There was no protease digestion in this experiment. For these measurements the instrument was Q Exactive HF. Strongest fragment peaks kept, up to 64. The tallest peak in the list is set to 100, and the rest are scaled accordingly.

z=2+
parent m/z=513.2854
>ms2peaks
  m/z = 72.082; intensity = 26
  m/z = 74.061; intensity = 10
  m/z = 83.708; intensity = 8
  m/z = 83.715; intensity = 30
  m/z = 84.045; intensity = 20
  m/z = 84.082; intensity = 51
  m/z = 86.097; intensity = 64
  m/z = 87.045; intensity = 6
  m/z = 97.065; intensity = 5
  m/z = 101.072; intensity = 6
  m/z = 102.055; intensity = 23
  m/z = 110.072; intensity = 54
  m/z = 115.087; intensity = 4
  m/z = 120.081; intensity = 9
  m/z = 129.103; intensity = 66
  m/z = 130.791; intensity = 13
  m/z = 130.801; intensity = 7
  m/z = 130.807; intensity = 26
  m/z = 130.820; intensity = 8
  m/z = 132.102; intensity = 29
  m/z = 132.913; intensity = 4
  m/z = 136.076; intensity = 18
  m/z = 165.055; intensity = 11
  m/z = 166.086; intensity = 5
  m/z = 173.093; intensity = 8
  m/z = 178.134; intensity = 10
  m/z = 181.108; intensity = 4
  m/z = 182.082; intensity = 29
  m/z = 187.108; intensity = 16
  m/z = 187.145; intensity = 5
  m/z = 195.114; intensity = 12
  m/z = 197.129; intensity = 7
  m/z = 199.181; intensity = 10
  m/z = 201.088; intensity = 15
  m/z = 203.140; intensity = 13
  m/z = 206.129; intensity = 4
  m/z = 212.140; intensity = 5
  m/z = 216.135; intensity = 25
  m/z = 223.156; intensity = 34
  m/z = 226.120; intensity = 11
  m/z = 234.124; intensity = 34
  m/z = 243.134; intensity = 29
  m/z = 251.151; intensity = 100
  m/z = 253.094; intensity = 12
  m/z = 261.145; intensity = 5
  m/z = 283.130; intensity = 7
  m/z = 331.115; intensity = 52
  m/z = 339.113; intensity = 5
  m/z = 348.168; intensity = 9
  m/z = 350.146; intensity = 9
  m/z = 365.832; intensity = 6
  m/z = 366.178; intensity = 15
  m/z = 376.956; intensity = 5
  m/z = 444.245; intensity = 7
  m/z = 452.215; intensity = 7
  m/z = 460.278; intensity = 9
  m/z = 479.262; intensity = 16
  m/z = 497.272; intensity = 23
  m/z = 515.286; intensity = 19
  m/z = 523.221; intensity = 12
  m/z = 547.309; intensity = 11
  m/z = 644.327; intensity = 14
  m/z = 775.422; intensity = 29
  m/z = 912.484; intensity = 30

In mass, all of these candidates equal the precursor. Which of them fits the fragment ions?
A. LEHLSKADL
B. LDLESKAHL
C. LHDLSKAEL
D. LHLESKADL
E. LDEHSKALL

Pick C, LHDLSKAEL.

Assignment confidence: 99%
Peak labels:
- 84.045: imm E-H2O
- 84.082: imm K-NH3
- 86.097: imm L/I
- 102.055: imm E
- 110.072: imm H
- 132.102: y1
- 223.156: a2
- 243.134: y2-H2O
- 251.151: b2
- 261.145: y2
- 348.168: b3-H2O
- 366.178: b3
- 444.245: internal DLSK
- 460.278: y4
- 479.262: b4
- 547.309: y5
- 775.422: y7
- 912.484: y8